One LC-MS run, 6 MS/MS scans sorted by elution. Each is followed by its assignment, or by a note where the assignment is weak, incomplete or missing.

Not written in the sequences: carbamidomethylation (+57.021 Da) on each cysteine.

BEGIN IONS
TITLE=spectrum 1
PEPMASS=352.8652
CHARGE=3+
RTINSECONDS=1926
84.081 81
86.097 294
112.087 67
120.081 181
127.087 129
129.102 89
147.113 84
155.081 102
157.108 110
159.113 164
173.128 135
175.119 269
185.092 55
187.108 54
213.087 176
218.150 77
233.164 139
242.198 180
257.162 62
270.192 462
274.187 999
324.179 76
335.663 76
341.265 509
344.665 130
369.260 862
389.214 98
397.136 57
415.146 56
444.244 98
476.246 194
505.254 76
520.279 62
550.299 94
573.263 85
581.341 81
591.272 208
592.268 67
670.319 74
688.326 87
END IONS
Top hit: RLVPDSDVR (0.99)
Formula: C44H77N15O15
Annotation: 86.097 L/I immonium, 112.087 R-NH3 immonium, 127.087 b2-NH3++, 157.108 y1-H2O, 175.119 y1, 185.092 int(PD-CO), 213.087 int(PD), 242.198 a2, 257.162 y2-NH3, 270.192 b2, 274.187 y2, 335.663 y6-H2O++, 341.265 a3, 344.665 y6++, 369.260 b3, 389.214 y3, 415.146 int(PDSD), 476.246 y4, 573.263 y5-H2O, 581.341 b5, 591.272 y5, 670.319 y6-H2O, 688.326 y6

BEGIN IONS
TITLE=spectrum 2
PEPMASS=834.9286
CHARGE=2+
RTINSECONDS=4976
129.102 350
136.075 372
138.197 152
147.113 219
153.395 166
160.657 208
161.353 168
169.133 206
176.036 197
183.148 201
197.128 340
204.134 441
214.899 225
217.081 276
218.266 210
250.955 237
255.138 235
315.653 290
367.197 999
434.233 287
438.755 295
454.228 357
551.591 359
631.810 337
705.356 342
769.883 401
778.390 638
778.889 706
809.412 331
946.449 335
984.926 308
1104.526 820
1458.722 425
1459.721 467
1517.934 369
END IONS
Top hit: LPGPTVSASYSLEYGK (0.90)
Formula: C76H117N17O25
Annotation: 129.102 y1-H2O, 136.075 Y immonium, 147.113 y1, 183.148 a2, 204.134 y2, 367.197 y3, 769.883 y15-NH3++, 778.390 y15++, 778.889 y15++ M+1, 946.449 y8, 1104.526 y10, 1458.722 y14, 1459.721 y14 M+1

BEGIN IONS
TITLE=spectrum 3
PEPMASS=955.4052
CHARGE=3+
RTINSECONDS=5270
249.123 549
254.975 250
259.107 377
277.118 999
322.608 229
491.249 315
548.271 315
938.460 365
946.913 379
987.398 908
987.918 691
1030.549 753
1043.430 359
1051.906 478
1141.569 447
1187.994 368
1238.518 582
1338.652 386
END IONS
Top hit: EFITGDVEPTDAESAWHSENEEEDK (0.60); alternatively something else (0.40)
Annotation: 249.123 a2, 259.107 b2-H2O, 277.118 b2, 491.249 b4, 548.271 b5, 987.398 y17++

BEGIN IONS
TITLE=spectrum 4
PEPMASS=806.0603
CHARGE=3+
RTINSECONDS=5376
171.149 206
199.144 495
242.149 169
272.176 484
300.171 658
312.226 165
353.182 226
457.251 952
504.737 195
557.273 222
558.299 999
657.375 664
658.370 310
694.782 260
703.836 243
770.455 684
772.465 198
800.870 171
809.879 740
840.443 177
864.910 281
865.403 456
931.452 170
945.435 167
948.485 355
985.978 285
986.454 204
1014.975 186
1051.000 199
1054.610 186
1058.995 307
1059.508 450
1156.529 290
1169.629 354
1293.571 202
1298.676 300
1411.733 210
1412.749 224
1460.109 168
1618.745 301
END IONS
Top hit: IWEQIQPDLHTNAECVATYK (0.90)
Formula: C107H162N28O34S
Annotation: 272.176 a2, 300.171 b2, 557.273 b4, 703.836 y12++, 800.870 y14-H2O++, 809.879 y14++, 864.910 y15-H2O++, 865.403 y15-NH3++, 985.978 y17-NH3++, 1058.995 y18++, 1156.529 y10, 1293.571 y11, 1618.745 y14
Probably co-isolated: VVLEDGNLLVTPGAGR, 2+, precursor 805.45. Ions: 199.144 b2, 312.226 b3, 457.251 y5, 558.299 y6, 770.455 y8, 840.443 b8, 1169.629 y12

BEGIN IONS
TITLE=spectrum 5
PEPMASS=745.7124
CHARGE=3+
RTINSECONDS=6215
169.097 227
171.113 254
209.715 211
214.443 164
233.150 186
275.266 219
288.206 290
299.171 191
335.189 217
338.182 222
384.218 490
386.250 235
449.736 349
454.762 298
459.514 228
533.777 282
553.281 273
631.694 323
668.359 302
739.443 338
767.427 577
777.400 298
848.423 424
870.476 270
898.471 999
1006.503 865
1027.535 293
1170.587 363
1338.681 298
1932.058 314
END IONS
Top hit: HRGFLGVMPAYSAAEDALTTK (0.90)
Formula: C99H155N27O30S
Annotation: 169.097 int(PA), 171.113 int(LG), 384.218 b7++, 449.736 b8++, 533.777 b10++, 668.359 b6, 767.427 b7, 777.400 y7, 848.423 y8, 870.476 a8, 898.471 b8, 1006.503 y10

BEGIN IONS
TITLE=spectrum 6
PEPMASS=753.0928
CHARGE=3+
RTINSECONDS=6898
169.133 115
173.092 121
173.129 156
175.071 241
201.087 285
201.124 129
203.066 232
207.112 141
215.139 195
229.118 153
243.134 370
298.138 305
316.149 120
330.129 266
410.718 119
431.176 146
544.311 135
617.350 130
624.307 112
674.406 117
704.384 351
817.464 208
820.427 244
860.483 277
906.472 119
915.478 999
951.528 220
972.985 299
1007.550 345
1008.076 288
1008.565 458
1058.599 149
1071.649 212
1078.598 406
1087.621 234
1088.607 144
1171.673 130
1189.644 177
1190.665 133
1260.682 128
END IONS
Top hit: LELTEMARLLPVQENFLLK (0.60); alternatively something else (0.40)
Annotation: 215.139 a2, 243.134 b2, 544.311 y9++, 951.528 y16++, 1008.076 y17++, 1087.621 y9
Probably co-isolated: DSLDPSFTHAMQLLSVEIEK, 3+, precursor 754.04. Ions: 203.066 b2, 316.149 b3, 431.176 b4, 617.350 y5, 704.384 y6, 817.464 y7, 1189.644 y10, 1260.682 y11

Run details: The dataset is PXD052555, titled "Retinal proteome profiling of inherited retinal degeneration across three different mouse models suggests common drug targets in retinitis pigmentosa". The sample was taken from Mus musculus. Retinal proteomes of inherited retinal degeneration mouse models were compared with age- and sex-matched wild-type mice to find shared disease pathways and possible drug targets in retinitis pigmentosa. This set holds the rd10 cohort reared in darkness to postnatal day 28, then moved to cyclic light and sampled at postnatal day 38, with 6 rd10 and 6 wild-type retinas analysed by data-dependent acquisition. Experimental condition: material: retina; genotype: Pde6b rd10 homozygous; health: retinitis pigmentosa model; time: postnatal day 38; setting: dark rearing to postnatal day 28, then cyclic light rearing for 9 days; sex: male. Proteins were cut into peptides with trypsin. Instrument: Q Exactive; fragmentation: HCD.